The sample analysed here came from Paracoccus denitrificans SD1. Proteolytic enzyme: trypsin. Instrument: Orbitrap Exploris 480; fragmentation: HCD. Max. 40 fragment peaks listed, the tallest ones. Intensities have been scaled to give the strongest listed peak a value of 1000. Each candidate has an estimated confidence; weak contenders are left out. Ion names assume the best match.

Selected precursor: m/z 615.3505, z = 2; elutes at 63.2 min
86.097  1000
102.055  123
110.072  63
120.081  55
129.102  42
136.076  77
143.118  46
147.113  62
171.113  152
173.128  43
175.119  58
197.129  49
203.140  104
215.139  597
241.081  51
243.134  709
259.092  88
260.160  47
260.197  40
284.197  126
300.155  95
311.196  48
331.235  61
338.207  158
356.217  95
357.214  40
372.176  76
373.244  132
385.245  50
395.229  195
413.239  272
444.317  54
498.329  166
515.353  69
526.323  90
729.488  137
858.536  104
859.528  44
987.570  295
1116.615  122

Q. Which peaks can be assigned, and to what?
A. 147.113 [y1], 260.197 [y2], 331.235 [y3], 444.317 [y4], 515.353 [y5], 729.488 [y7], 858.536 [y8], 987.570 [y9], 1116.615 [y10], 243.134 [b2], 372.176 [b3], 129.102 [y1-H2O], 498.329 [y5-NH3], 215.139 [a2], 241.081 [internal EE-H2O], 259.092 [internal EE], 357.214 [internal TALA], 86.097 [imm. L/I], 102.055 [imm. E]

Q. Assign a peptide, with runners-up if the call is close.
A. IEEEITALALK, 99%

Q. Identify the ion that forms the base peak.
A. The peak at m/z 86.097 is assigned to imm. L/I, which represents the immonium ion of leucine or isoleucine.